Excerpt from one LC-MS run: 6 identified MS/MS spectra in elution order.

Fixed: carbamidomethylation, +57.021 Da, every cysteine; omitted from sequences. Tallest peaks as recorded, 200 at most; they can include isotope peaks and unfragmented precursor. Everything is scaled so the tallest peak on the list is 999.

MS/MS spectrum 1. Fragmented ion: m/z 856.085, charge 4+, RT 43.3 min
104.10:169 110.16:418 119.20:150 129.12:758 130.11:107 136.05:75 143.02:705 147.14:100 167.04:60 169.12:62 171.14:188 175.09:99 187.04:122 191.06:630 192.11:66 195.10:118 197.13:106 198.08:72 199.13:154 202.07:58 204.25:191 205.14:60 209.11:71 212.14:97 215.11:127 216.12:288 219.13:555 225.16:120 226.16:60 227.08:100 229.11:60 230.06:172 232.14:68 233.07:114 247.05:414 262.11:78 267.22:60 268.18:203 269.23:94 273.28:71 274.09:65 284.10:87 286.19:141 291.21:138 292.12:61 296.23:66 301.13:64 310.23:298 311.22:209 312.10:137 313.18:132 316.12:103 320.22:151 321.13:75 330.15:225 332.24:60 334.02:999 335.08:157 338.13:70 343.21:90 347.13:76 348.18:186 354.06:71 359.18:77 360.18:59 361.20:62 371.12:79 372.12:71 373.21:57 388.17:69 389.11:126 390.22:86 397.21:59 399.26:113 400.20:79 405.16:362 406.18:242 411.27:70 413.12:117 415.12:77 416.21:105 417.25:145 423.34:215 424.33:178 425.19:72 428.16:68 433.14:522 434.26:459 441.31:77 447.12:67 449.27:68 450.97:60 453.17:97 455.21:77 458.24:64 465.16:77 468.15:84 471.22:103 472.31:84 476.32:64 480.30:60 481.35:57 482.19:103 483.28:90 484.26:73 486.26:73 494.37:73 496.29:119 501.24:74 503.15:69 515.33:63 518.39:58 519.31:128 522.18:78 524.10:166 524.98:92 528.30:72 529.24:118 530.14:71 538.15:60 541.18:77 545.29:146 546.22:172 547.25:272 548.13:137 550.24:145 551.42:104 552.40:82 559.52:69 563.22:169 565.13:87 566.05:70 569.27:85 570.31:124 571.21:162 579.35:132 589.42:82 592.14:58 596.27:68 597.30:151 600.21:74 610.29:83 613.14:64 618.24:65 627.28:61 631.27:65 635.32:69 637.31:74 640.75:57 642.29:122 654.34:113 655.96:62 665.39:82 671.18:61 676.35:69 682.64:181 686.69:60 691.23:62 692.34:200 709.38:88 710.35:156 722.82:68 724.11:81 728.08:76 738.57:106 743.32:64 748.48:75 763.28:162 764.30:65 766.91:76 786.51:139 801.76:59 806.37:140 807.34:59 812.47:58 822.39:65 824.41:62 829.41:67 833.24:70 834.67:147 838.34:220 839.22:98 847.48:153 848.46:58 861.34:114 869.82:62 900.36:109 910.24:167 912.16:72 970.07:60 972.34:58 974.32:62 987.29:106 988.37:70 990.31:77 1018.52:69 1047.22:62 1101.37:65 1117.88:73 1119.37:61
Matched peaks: 104.10 [immonium M]; 110.16 [immonium H]; 191.06 [a2]; 204.25 [y2]; 219.13 [b2]; 291.21 [y3]; 316.12 [b3-H2O]; 334.02 [b3]; 405.16 [y4]; 465.16 [b4]; 476.32 [y5]; 563.22 [y6]; 692.34 [y7]; 709.38 [b13 2+]; 900.36 [y9]; 987.29 [y10]; 988.37 [y10 isotope]
Proposed peptide: SMDMTQPEGEHSSHEGMEGMDMSHAESANSKG (0.90)
Modifications: none; Theoretical neutral mass: 3420.3057 Da; Share of listed intensity explained: 18%; Bond coverage: 12 of 31

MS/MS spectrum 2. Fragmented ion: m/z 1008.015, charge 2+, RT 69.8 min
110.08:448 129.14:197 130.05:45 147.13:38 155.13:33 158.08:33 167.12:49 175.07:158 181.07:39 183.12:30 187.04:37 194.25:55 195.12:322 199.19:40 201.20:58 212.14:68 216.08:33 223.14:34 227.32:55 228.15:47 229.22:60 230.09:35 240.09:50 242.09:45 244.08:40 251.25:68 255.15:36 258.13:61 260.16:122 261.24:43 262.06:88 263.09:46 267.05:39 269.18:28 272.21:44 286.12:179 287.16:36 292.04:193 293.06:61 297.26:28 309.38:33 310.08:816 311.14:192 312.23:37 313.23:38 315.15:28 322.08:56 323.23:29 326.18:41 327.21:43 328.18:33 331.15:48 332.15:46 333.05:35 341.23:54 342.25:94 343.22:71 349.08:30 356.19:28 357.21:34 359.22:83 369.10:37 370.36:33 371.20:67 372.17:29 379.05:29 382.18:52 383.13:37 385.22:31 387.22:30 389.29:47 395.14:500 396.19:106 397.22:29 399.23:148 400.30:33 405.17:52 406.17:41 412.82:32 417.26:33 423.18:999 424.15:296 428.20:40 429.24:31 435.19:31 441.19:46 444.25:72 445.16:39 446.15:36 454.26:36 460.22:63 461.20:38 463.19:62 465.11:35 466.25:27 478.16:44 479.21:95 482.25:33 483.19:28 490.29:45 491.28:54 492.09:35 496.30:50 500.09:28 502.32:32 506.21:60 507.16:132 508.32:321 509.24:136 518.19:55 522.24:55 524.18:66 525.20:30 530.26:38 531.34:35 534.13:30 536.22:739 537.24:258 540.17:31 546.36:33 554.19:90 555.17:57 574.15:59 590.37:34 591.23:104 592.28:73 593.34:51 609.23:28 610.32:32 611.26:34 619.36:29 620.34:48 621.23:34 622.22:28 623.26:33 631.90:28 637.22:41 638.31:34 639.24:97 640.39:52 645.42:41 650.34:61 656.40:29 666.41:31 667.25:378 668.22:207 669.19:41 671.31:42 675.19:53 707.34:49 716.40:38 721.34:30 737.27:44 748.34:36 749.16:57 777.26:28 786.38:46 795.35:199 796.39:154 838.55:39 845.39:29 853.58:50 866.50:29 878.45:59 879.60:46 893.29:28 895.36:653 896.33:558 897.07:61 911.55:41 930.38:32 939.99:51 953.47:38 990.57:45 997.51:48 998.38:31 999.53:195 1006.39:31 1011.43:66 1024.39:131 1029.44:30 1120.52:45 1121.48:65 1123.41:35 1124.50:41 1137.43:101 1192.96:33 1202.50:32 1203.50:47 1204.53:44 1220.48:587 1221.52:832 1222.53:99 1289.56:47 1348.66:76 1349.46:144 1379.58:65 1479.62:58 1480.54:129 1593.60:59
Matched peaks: 158.08 [y1-NH3]; 167.12 [a2]; 175.07 [y1]; 195.12 [b2]; 292.04 [b3-H2O]; 310.08 [b3]; 322.08 [y2]; 395.14 [a4]; 405.17 [b4-H2O]; 423.18 [b4]; 424.15 [b4 isotope]; 435.19 [y3]; 508.32 [a5]; 518.19 [b5-H2O]; 522.24 [y4]; 536.22 [b5]; 537.24 [b5 isotope]; 639.24 [a6]; 650.34 [y6]; 667.25 [b6]; 668.22 [b6 isotope]; 707.34 [y7]; 795.35 [b7]; 895.36 [y9]; 1120.52 [b10]; 1202.50 [y12-H2O]; 1203.50 [y12-NH3]; 1204.53 [y12-NH3 isotope]; 1220.48 [y12]
Proposed peptide: HGDIIMKPLDGMGGASIFR (0.99)
Modifications: none; Theoretical neutral mass: 2014.0128 Da; Share of listed intensity explained: 41%; Bond coverage: 13 of 18

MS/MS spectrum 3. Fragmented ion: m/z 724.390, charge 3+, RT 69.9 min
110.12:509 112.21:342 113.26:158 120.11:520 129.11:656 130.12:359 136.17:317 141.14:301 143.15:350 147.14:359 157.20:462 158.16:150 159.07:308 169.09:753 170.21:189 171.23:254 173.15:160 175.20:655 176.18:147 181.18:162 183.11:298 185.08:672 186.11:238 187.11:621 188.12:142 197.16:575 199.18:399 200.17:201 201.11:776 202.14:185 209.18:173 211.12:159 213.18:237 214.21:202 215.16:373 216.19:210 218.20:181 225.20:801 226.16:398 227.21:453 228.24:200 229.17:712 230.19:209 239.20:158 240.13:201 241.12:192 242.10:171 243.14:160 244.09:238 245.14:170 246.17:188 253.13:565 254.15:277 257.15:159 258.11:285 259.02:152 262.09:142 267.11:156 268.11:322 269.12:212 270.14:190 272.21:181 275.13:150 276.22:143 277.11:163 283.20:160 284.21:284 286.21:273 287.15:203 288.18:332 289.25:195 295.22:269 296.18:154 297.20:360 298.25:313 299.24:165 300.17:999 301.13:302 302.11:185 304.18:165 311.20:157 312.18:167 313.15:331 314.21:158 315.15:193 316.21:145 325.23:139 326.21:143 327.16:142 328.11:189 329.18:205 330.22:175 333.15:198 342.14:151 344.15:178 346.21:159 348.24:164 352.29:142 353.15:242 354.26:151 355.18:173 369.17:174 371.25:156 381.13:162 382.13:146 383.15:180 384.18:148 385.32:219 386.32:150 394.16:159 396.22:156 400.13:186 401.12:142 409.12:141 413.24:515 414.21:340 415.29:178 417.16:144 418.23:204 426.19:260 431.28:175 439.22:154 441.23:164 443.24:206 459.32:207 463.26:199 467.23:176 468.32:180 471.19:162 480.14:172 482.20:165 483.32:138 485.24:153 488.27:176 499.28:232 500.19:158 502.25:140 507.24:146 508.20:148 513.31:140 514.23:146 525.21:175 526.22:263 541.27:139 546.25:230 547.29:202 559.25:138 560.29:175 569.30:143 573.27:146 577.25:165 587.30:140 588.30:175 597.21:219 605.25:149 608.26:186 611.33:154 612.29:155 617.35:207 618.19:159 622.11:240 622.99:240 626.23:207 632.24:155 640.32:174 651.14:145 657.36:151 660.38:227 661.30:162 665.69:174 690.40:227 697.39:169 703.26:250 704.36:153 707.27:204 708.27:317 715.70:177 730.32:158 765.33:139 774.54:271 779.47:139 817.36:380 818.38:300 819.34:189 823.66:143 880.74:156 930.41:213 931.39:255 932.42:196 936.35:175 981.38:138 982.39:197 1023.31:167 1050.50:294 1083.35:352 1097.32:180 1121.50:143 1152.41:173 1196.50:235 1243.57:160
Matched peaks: 157.20 [y1-H2O]; 175.20 [y1]; 201.11 [a2]; 211.12 [b2-H2O]; 229.17 [b2]; 272.21 [a3]; 286.21 [y2-H2O]; 300.17 [b3]; 304.18 [y2]; 413.24 [b4]; 418.23 [y3]; 546.25 [y4]; 817.36 [y7]; 823.66 [y15 2+]
Proposed peptide: DIALLVGCSPSQISAIKNER (0.99)
Modifications: only the fixed ones; Theoretical neutral mass: 2170.1416 Da; Share of listed intensity explained: 12%; Bond coverage: 9 of 19

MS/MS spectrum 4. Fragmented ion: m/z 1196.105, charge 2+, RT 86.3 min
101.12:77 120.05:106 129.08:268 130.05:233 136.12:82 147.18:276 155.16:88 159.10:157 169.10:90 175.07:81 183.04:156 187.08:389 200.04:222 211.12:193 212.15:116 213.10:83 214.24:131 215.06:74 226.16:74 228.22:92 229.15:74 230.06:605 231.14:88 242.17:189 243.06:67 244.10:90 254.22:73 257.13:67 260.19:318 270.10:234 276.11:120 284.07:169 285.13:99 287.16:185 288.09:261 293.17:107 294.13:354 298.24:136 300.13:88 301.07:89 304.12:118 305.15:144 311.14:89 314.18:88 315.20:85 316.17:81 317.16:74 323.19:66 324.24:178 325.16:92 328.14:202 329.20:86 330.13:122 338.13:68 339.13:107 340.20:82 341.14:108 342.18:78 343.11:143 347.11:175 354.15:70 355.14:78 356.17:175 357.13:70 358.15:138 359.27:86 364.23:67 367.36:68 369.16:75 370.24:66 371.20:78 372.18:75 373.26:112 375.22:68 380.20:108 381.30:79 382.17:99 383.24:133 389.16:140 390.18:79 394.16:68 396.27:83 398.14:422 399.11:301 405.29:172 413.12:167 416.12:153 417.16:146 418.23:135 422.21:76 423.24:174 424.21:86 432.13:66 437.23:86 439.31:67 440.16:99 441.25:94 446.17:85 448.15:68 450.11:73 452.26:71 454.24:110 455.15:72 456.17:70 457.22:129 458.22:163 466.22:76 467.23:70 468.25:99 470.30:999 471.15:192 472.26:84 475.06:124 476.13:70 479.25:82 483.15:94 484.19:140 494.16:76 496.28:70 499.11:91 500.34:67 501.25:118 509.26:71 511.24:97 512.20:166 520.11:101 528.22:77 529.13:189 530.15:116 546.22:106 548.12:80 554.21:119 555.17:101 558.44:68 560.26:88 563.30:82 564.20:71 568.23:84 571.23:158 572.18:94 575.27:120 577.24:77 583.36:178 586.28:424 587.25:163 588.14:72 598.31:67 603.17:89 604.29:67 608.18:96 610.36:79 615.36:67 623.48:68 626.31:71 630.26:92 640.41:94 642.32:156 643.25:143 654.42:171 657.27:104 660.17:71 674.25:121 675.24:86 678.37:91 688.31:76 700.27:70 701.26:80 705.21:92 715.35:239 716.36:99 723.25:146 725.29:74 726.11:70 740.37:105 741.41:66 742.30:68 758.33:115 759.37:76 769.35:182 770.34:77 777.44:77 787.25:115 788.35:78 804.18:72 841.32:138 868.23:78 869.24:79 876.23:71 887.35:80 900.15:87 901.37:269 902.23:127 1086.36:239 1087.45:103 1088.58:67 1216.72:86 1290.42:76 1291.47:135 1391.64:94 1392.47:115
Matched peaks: 129.08 [y1-H2O]; 136.12 [immonium Y]; 147.18 [y1]; 183.04 [b2-NH3]; 200.04 [b2]; 242.17 [y2-H2O]; 260.19 [y2]; 300.13 [a3]; 311.14 [b3-NH3]; 328.14 [b3]; 355.14 [y3-H2O]; 356.17 [y3-NH3]; 371.20 [a4]; 373.26 [y3]; 382.17 [b4-NH3]; 452.26 [y4-H2O]; 470.30 [y4]; 471.15 [y4 isotope]; 528.22 [b5-H2O]; 529.13 [b5-NH3]; 546.22 [b5]; 583.36 [y5]; 654.42 [y6]; 657.27 [b6-NH3]; 674.25 [b6]; 769.35 [b7-H2O or y7]; 787.25 [b7]; 901.37 [b8-NH3]; 902.23 [b8-NH3 isotope]; 1216.72 [y11]
Proposed peptide: AQQAM(ox)QLMQEGNYIDALPLLK (0.95)
Modifications: oxidation on M5; Theoretical neutral mass: 2390.1974 Da; Share of listed intensity explained: 22%; Bond coverage: 12 of 20

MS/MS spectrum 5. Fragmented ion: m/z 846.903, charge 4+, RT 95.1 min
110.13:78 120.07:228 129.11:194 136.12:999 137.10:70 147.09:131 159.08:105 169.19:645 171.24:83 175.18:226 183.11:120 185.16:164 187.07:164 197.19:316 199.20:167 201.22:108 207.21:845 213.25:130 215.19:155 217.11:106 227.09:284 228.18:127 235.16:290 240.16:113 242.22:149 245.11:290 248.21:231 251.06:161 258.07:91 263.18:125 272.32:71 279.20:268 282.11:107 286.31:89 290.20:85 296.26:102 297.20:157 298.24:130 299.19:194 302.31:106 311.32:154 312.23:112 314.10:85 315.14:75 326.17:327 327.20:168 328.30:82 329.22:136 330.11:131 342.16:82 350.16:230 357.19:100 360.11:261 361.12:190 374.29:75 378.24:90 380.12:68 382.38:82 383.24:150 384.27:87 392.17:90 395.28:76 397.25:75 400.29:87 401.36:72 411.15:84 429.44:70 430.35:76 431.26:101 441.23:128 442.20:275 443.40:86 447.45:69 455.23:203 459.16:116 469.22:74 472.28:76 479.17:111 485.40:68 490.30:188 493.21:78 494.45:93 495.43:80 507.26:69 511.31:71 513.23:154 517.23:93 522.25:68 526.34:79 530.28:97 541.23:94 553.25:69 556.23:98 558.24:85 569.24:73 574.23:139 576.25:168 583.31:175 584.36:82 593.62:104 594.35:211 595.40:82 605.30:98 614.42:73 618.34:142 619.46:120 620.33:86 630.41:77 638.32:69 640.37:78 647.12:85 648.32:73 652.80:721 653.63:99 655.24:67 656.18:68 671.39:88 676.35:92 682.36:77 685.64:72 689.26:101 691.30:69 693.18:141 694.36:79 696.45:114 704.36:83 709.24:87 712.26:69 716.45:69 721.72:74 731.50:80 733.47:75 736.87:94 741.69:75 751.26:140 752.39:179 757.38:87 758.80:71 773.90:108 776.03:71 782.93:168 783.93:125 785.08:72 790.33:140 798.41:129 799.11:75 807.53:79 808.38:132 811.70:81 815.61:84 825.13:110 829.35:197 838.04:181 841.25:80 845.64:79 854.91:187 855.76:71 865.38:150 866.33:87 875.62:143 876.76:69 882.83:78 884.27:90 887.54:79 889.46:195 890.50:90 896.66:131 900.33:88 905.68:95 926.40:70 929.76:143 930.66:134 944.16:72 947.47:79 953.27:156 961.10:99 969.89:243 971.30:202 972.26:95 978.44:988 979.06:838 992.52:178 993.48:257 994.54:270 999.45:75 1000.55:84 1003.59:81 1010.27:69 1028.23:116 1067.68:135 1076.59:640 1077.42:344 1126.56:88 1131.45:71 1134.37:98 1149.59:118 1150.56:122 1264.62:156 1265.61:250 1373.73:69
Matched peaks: 110.13 [immonium H]; 120.07 [immonium F]; 136.12 [immonium Y]; 147.09 [y1]; 207.21 [a2]; 235.16 [b2]; 248.21 [y2]; 350.16 [b3]; 472.28 [y4-H2O]; 479.17 [b4]; 490.30 [y4]; 576.25 [b5-H2O]; 594.35 [b5]; 595.40 [b5 isotope]; 605.30 [y5]; 652.80 [y16 3+]; 693.18 [b6]; 694.36 [b6 isotope]; 752.39 [y6]; 808.38 [b7]; 889.46 [y7]; 890.50 [y7 isotope]; 971.30 [b8]; 972.26 [b8 isotope]; 978.44 [y16 2+]; 999.45 [y8-H2O]; 1028.23 [y17 2+]; 1076.59 [y18 2+]; 1131.45 [y9]; 1134.37 [b9]; 1373.73 [y11]
Proposed peptide: SFDEDVDYYVPVPEVEKLENQHFDEITK (0.99)
Modifications: none; Theoretical neutral mass: 3383.5721 Da; Share of listed intensity explained: 27%; Bond coverage: 19 of 27

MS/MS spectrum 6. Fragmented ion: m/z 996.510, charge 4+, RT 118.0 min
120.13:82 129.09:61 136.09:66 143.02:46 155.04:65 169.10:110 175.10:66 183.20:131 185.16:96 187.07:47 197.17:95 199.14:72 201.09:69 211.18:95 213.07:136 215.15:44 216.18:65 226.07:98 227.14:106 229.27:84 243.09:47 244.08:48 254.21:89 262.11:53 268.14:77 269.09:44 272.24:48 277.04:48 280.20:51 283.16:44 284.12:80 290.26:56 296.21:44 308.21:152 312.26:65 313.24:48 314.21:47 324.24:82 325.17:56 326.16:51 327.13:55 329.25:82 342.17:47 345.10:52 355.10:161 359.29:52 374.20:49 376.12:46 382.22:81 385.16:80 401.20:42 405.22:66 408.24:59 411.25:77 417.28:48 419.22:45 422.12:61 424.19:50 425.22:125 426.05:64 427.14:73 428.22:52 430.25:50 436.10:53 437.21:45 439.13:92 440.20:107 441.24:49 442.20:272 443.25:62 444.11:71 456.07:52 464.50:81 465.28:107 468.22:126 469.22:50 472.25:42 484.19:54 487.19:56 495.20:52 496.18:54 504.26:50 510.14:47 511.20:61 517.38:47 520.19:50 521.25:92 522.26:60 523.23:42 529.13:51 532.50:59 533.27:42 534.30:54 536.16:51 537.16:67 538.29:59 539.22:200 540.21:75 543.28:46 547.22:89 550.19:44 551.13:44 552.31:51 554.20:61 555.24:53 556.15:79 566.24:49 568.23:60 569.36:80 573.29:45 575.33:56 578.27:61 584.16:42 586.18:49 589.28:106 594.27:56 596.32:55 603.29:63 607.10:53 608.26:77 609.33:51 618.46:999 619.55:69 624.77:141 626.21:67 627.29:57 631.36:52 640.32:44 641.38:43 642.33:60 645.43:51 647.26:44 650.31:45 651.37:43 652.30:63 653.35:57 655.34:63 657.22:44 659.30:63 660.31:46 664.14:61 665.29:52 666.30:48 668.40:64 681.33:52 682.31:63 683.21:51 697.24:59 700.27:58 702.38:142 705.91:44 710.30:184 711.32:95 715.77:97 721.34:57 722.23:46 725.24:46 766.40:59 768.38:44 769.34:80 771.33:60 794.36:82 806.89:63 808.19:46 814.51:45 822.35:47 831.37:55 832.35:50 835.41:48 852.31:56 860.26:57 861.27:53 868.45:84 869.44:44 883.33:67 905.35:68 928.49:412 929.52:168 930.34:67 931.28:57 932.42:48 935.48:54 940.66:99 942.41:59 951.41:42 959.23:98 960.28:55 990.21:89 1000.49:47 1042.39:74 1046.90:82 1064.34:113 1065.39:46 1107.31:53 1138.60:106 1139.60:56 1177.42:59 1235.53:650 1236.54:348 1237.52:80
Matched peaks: 120.13 [immonium F]; 143.02 [b2]; 175.10 [y1]; 262.11 [a3]; 419.22 [b4]; 425.22 [y4-NH3]; 442.20 [y4]; 443.25 [y4 isotope]; 521.25 [y9 2+]; 547.22 [b5]; 618.46 [y11 2+]; 624.77 [b11 2+]; 702.38 [y6]; 710.30 [b6]; 711.32 [b6 isotope]; 831.37 [y7]; 928.49 [y8]; 929.52 [y8 isotope]; 1064.34 [b9]; 1065.39 [b9 isotope]; 1138.60 [y10]; 1139.60 [y10 isotope]; 1235.53 [y11]; 1236.54 [y11 isotope]
Proposed peptide: AAFEQYPQEIASIIVEPVAGNM(ox)NCVPPLPEFLPGLR (0.90)
Modifications: oxidation on M22; Theoretical neutral mass: 3982.0009 Da; Share of listed intensity explained: 28%; Bond coverage: 14 of 35

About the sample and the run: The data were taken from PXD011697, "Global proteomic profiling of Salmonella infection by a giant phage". Source species: Salmonella phage SPN3US. Conditions of this sample: material: cells; medium: M9CA medium with glucose. Digestion protease: trypsin. These spectra were measured on Orbitrap Fusion Lumos. Fragment masses are of low resolution, good to about 0.5 m/z.